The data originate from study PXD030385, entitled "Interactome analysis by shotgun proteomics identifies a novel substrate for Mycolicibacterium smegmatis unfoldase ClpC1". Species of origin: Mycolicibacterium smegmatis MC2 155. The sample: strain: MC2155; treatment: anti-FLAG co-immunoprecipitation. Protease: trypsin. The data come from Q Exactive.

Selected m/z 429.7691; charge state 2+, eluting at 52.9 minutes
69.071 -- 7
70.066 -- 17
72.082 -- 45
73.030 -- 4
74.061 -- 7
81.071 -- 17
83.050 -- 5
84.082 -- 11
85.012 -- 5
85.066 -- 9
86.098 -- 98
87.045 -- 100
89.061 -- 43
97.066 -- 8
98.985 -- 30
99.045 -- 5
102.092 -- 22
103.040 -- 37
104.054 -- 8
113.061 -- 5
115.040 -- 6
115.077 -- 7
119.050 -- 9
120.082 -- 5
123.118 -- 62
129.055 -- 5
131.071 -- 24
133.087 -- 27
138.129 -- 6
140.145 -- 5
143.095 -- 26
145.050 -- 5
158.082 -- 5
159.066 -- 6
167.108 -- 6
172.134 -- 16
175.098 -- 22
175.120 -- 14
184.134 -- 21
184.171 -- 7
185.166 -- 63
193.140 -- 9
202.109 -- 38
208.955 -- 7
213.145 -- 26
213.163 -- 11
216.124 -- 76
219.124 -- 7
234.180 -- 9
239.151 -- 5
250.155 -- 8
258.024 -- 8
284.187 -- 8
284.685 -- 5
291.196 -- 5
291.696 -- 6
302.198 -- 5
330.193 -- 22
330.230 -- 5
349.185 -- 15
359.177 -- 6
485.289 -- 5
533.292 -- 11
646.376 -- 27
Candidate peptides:
#1 LVIMNLR (prob. 75%)
Neutral mass: 857.524 Da
Fragment ions: 72.082 is imm(V), 86.098 is imm(L/I), 104.054 is imm(M), 175.120 is y1, 185.166 is a2, 213.163 is b2, 359.177 is int IMN, 533.292 is y4, 646.376 is y5